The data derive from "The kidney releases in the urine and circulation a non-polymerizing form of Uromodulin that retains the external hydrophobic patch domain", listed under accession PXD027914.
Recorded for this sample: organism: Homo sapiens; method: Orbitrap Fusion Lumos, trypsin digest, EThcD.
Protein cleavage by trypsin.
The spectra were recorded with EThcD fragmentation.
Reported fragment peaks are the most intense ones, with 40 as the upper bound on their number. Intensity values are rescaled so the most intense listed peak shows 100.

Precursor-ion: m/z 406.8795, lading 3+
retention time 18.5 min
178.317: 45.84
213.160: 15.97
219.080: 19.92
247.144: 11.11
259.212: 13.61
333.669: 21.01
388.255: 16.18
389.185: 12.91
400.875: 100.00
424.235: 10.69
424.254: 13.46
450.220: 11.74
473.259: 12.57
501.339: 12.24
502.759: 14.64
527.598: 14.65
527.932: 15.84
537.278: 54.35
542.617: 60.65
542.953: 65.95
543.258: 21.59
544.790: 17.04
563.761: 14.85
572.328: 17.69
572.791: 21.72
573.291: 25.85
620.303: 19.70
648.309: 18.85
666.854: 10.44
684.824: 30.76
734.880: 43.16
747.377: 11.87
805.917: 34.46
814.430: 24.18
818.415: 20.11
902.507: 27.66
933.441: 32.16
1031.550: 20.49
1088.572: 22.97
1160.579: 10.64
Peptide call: QGWSATVADRK
Certainty: 98%
PTMs: none | Formula: C52H83N17O17 | Mass error: +1.1 ppm | Explained intensity: 23% | Backbone bonds with an ion: 5 of 10 | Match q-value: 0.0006 | Observed mass: 1217.617 Da | Order not shown by the fragments: Q1-W3, S4-T6, R10-K11
Annotation: 400.875 is p-H2O+++ | 424.235 is y8++ | 473.259 is z4 | 572.328 is z5 | 648.309 is c6 | 747.377 is c7 | 818.415 is c8 | 933.441 is c9